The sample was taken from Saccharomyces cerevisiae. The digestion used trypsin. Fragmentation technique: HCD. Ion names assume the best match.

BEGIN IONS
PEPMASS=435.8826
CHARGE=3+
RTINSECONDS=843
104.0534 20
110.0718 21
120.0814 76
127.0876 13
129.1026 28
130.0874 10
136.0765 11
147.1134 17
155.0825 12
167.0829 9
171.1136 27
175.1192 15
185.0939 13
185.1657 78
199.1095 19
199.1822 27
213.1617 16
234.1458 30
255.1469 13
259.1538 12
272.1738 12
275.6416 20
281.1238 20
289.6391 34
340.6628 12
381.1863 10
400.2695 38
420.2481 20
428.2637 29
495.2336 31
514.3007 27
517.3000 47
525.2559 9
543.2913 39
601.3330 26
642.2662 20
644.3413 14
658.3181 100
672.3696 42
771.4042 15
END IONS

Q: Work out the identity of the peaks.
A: y1 147.1134, y2 234.1458, y4 420.2481, y5 517.3000, y5^2 259.1538, b4 381.1863, b5 495.2336, b6 642.2662, y1-H2O 129.1026, y1-NH3 130.0874, b2-H2O 155.0825, imm. M 104.0534, imm. H 110.0718, imm. F 120.0814

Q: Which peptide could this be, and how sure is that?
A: ATHANM[Oxidation]FPSVSK (99%)

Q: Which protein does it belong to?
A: Homocitrate dehydratase, mitochondrial (ACO2, P39533), residues 15 to 26.

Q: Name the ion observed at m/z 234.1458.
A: The ion y2 gives the peak at m/z 234.1458; it corresponds to the last 2 residues (SK), charge 1+.